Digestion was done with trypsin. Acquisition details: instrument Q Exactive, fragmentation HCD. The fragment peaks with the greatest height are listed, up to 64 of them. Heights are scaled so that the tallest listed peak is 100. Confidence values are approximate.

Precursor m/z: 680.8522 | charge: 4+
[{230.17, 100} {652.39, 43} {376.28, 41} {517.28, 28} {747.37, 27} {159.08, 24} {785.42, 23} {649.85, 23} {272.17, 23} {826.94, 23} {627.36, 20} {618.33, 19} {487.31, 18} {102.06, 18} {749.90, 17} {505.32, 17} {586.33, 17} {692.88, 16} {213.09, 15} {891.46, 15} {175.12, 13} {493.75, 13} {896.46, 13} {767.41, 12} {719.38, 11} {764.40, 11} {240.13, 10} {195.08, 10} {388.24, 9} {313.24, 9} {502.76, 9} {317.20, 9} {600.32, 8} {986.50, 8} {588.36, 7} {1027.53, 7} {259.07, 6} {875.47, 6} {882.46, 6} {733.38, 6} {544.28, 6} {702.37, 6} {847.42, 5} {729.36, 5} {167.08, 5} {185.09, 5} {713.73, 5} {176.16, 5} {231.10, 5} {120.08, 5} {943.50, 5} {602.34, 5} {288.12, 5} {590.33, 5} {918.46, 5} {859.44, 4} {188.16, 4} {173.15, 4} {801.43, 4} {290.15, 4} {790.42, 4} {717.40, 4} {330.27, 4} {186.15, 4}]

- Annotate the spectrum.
  376.28 (y1 +K(tmt)) | 505.32 (y2 +E) | 652.39 (y3 +F) | 767.41 (y4 +D) | 896.46 (y5 +E) | 627.36 (y6²⁺ +K(tmt)) | 692.88 (y7²⁺ +M) | 749.90 (y8²⁺ +N) | 785.42 (y9²⁺ +A) | 159.08 (b2 +SA) | 288.12 (b3 +E) | 875.47 (b6 +TEK(tmt)) | 502.76 (b7²⁺ +E) | 487.31 (y2-H2O) | 986.50 (b7-H2O) | 493.75 (b7-H2O²⁺) | 588.36 (int(TEK(tmt))) | 602.34 (int(K(tmt)ED)) | 717.40 (int(ETEK(tmt))) | 733.38 (int(MK(tmt)ED)) | 102.06 (imm(E)) | 120.08 (imm(F)) | 230.17 (cleaved tag)

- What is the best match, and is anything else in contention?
  SAETEK(tmt)EM(ox)ANMK(tmt)EDFEK(tmt), probability 99%

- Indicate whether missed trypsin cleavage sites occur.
  Count: 2. Location: after K6 and K12.

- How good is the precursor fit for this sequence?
  We calculate m/z 680.8486, so the error is +5.3 ppm.

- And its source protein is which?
  Myosin-4 (Myh4, Q5SX39), residues 846 to 862.